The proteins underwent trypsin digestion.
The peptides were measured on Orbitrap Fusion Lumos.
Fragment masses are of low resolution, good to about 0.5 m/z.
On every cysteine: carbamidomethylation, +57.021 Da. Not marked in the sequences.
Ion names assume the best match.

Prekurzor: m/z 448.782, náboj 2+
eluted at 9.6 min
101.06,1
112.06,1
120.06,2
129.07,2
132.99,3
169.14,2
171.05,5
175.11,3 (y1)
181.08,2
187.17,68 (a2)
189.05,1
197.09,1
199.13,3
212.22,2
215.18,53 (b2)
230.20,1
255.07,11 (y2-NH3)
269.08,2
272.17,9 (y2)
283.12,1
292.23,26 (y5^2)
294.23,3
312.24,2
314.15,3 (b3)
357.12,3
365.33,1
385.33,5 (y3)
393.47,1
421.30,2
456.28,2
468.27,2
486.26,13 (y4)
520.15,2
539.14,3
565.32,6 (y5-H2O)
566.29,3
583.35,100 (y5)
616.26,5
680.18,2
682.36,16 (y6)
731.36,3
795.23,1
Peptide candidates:
#1 TLVPTIPR (confident, 99%)
Formula: C41H73N11O11
Share of listed intensity explained: 83%
Bond coverage: 6 of 7
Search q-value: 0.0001